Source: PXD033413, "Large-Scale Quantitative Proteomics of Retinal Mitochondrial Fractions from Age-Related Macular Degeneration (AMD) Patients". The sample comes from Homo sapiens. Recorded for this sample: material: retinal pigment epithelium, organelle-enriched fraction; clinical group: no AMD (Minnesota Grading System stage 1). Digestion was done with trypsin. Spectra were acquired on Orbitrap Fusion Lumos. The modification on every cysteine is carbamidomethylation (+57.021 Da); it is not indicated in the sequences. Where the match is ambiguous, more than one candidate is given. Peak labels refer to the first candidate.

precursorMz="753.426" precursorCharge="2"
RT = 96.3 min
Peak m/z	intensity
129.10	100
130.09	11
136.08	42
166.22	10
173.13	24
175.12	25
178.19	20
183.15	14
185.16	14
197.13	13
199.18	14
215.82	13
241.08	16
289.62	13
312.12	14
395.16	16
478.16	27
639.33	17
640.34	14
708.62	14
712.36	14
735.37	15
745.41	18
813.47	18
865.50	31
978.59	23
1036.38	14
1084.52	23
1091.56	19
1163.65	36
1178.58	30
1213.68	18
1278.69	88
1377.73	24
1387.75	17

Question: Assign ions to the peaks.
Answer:
- 175.12: y1
- 639.33: y5
- 865.50: y7
- 978.59: y8
- 1163.65: y10
- 1278.69: y11
- 1377.73: y12
- 136.08: Imm-Y

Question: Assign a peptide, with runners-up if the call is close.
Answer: KVDGQLLLMAVYR
Confidence: 99%

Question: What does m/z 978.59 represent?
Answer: That's y8 at m/z 978.59, in other words the last 8 residues (LLLMAVYR), charge 1+.